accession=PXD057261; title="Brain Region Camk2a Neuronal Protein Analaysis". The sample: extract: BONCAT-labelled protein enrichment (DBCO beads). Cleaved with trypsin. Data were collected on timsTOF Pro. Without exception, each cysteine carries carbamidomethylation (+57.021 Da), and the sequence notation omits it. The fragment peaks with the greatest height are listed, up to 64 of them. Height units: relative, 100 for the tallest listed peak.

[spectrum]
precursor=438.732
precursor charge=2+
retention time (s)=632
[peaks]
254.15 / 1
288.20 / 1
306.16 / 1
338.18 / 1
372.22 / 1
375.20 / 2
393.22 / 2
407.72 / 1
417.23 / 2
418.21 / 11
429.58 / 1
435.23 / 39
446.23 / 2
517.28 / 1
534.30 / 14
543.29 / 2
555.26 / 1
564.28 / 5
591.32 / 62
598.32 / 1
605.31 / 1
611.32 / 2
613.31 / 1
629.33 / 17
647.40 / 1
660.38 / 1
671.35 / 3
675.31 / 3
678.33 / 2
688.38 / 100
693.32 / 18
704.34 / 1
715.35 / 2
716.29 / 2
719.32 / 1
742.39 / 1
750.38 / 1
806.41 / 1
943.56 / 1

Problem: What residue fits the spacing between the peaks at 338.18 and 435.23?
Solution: The residue mass of proline (P) is 97.05, which matches the gap of 97.05.

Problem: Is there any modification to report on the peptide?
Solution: No reportable modification.

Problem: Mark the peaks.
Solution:
- y(2) +YR, 338.18
- y(3) +P, 435.23
- y(4) +V, 534.30
- y(5) +G, 591.32
- y(6) +P, 688.38
- y(3)-17, 418.21
- y(4)-17, 517.28
- y(6)-17, 671.35
- internal PGV, 254.15

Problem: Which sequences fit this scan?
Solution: STPGVPYR
Confidence: 99%
Alternatives: none in contention

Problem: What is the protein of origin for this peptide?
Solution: NIPA-like protein 3 (Nipal3, Q8BGN5), residues 395 to 402.

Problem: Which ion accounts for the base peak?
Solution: At m/z 688.38: y(6), corresponding to the last 6 residues (PGVPYR), charge 1+.